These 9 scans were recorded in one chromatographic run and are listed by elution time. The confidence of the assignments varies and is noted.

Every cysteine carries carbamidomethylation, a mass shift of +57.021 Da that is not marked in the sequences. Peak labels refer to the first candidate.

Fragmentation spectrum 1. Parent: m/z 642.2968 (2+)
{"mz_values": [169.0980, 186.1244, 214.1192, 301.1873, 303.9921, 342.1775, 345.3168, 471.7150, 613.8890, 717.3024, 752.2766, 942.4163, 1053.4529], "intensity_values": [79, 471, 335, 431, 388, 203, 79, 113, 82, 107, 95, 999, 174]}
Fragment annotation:
301.1873,y3 +PGK
717.3024,y7
942.4163,y9 +PQ
471.7150,y9²⁺
214.1192,b2 +NV
342.1775,b3 +Q
1053.4529,y10-NH3
186.1244,a2
Potential peptides: {"NVQPQGDEDPGK": "90%"}
Intensity explained: 80%
Bond coverage: 4 of 11
From protein: TBC1 domain family member 9B (TBC1D9B, A7MBG5)
Precursor neutral mass: 1282.579 Da

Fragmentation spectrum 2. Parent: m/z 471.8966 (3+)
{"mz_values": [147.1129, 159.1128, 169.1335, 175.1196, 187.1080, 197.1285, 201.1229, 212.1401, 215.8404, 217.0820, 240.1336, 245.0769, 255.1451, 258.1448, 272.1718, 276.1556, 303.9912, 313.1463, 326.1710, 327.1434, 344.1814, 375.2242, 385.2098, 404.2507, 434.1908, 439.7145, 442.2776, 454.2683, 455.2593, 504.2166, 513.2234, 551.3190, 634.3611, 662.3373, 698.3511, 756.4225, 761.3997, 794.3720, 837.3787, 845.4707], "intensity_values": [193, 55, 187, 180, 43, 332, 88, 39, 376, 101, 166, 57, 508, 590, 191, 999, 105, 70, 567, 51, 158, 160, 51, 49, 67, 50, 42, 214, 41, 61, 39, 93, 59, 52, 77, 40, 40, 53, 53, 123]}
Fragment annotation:
147.1129,y1 +K
276.1556,y2 +E
662.3373,y6
761.3997,y7 +V
327.1434,b5²⁺
434.1908,b7²⁺ +VD
513.2234,b9²⁺ +AS
258.1448,y2-H2O
504.2166,b9-H2O²⁺
Potential peptides: {"HSQYHVDASLEK": "99%"}
Intensity explained: 33%
Bond coverage: 6 of 11
From protein: Serine/threonine-protein phosphatase PGAM5, mitochondrial (PGAM5, E1BIE7)
Precursor neutral mass: 1412.668 Da

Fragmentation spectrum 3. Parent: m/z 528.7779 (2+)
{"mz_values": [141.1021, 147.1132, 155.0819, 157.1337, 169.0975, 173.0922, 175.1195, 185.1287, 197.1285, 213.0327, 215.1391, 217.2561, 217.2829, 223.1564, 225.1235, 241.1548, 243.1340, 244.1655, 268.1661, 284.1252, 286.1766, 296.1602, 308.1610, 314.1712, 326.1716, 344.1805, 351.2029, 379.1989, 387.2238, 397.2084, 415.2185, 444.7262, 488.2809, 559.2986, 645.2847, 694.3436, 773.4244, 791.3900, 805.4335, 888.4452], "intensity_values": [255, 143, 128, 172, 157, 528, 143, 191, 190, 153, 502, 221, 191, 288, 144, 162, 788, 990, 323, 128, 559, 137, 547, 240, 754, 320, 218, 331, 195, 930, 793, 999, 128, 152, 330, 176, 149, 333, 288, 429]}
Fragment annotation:
147.1132,y1 +K
559.2986,y5
773.4244,y7 +TL
387.2238,y7²⁺
155.0819,b2 +GP
284.1252,b3 +E
Potential peptides: {"GPETLFAGHK": "90%"}
Intensity explained: 6%
Bond coverage: 4 of 9
From protein: Neurexin-2 (NRXN2, A0A3Q1M376)
Precursor neutral mass: 1055.541 Da

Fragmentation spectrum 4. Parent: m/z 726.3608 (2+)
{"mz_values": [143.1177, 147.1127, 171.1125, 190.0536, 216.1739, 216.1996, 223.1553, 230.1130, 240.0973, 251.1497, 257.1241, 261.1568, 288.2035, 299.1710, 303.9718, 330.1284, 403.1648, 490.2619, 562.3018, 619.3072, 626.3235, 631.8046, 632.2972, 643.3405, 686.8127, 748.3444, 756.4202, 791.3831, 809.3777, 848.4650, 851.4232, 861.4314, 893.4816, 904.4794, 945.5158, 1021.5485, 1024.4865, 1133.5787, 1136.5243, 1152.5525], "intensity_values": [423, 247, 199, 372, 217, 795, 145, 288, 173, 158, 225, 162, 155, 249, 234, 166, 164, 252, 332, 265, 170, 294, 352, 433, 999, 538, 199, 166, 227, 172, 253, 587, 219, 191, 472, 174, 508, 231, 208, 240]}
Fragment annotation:
288.2035,y2 +IR
643.3405,y5 +PEE
756.4202,y6 +L
893.4816,y7 +H
626.3235,y11²⁺
330.1284,b3 +AEE
809.3777,b8
Potential peptides: {"AEESAAHLPEEIR": "90%"}
Intensity explained: 13%
Bond coverage: 6 of 12
From protein: Cytoskeleton associated protein 4 (CKAP4, F1ME65)
Precursor neutral mass: 1450.707 Da
Probably mixed in: AVQQYLEETQNK, charge 2, m/z 725.86; its peaks: y1 147.1127, b2 171.1125, y2 261.1568, b3 299.1710, y4 490.2619, y5 619.3072, y6 748.3444, y7 861.4314, y8 1024.4865, y9 1152.5525

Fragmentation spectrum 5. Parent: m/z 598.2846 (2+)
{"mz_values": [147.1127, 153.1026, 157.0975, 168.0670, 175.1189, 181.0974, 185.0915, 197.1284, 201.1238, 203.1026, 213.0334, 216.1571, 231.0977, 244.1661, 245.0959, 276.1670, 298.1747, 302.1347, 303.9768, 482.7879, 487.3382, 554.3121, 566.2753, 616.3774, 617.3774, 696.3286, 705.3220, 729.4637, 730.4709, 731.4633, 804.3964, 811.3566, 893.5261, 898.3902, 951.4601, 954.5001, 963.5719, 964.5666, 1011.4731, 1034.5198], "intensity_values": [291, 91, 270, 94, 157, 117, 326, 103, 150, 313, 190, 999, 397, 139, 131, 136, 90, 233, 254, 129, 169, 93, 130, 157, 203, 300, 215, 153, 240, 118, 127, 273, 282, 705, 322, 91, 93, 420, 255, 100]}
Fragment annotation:
175.1189,y1 +R
276.1670,y2 +T
696.3286,y6
811.3566,y7 +D
898.3902,y8 +S
1011.4731,y9 +L
185.0915,b2 +SP
298.1747,b3 +L
157.0975,a2
Potential peptides: {"SPLSDSGFETR": "99%"}
Intensity explained: 28%
Bond coverage: 6 of 10
From protein: Ankyrin 3 (ANK3, A0AAA9RXF1)
Precursor neutral mass: 1194.555 Da

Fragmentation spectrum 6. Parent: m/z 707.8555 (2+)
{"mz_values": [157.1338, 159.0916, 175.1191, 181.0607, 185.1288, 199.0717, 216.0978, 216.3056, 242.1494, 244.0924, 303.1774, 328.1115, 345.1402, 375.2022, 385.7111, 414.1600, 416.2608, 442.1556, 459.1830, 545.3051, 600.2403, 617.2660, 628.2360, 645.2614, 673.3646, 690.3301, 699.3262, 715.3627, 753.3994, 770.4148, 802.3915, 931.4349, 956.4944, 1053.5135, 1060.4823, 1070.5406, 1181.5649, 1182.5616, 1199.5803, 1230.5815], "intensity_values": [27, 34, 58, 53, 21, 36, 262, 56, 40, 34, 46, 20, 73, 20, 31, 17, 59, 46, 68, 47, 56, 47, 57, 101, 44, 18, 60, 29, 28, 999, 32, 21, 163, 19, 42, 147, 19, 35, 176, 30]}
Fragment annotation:
715.3627,y6
802.3915,y7 +S
931.4349,y8 +E
1060.4823,y9 +E
1230.5815,y11 +GL
185.1288,b2 +AL
242.1494,b3 +G
157.1338,a2
Potential peptides: {"ALGLEESPVQEDK": "90%"}
Intensity explained: 8%
Bond coverage: 6 of 12
From protein: Microtubule associated protein 1A (MAP1A, A0A3Q1M9Z4)
Precursor neutral mass: 1413.696 Da
Probably mixed in: SQENWPQELQR, charge 2, m/z 707.84; its peaks: y1 175.1191, b2 216.0978, y2 303.1774, b3 345.1402, y3 416.2608, b4 459.1830, y4 545.3051, b5 645.2614, y5 673.3646, y6 770.4148, y7 956.4944, y8 1070.5406, y9 1199.5803

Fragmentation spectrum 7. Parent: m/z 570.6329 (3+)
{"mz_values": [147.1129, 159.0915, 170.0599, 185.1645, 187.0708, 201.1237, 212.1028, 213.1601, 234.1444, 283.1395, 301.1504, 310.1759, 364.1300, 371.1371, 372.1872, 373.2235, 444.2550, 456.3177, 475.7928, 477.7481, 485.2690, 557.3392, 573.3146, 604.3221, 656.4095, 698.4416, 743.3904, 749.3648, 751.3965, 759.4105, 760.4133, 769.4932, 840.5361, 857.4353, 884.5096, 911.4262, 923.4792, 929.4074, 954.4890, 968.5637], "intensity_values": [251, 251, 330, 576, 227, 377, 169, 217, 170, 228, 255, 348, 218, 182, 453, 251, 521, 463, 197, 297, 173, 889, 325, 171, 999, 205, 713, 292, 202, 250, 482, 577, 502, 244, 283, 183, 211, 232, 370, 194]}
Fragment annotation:
749.3648,y15²⁺
213.1601,b2 +LV
485.2690,b6
185.1645,a2
Potential peptides: {"LVTGGGEEVDVHSLAAR": "60%"}
Precursor neutral mass: 1708.877 Da
Probably mixed in: ATQALVLAPTR, charge 2, m/z 570.84; its peaks: b3 301.1504, b4 372.1872, y4 444.2550, y5 557.3392, y6 656.4095, y7 769.4932, y8 840.5361

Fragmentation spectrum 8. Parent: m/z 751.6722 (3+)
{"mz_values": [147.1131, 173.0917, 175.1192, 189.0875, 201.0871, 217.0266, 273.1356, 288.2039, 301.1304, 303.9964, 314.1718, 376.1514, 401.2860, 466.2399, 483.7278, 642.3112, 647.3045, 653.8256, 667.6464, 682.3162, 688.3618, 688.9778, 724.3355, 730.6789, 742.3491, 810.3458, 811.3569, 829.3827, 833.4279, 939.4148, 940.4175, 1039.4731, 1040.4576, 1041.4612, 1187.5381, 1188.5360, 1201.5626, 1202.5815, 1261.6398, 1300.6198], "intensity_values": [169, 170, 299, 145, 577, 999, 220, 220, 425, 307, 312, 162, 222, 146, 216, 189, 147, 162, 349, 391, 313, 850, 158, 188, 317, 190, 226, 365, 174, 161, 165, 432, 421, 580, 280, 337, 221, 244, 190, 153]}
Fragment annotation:
175.1192,y1 +R
466.2399,y4 +YAG
682.3162,y6 +SE
829.3827,y7 +F
483.7278,y8²⁺ +H
688.9778,y18³⁺
189.0875,b2 +TS
1040.4576,b9-H2O
Potential peptides: {"TSPYDHM[+15.9949]LPSAAHFSEYAGR": "90%"}
Intensity explained: 24%
Bond coverage: 6 of 19
From protein: Sulfurtransferase (MPST, A0A3Q1M9D2)
Precursor neutral mass: 2251.995 Da

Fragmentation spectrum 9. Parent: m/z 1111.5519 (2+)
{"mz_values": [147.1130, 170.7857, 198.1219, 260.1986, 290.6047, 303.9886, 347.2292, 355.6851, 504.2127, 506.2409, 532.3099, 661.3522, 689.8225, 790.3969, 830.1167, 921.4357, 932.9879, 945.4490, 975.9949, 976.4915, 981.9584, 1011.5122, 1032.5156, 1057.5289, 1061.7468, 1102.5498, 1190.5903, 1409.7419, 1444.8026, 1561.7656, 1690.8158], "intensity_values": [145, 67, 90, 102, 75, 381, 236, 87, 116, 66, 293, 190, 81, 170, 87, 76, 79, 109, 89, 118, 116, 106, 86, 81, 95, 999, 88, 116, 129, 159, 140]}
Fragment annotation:
147.1130,y1 +K
260.1986,y2 +L
347.2292,y3 +S
532.3099,y5 +GQ
661.3522,y6 +E
790.3969,y7 +E
1032.5156,y9 +LE
975.9949,y17²⁺
1011.5122,y18²⁺ +A
1190.5903,b11
1561.7656,b14 +LEE
1690.8158,b15 +E
981.9584,b18²⁺ +GQS
504.2127,b5-H2O
1102.5498,p-H2O²⁺
976.4915,y17²⁺ M+1
Potential peptides: {"EAASYQEALARLEEEGQSLK": "90%"}
Intensity explained: 66%
Bond coverage: 9 of 19
From protein: Glial fibrillary acidic protein (GFAP, Q28115)
Precursor neutral mass: 2221.089 Da

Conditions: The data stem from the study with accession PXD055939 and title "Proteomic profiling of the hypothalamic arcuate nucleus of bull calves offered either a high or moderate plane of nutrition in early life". organism=Bos taurus. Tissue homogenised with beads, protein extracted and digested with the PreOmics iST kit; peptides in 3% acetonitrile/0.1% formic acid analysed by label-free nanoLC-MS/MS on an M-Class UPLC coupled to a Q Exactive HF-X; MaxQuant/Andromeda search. Conditions of this sample: material: hypothalamic arcuate nucleus. The protease used was trypsin. Spectra were acquired by HCD fragmentation.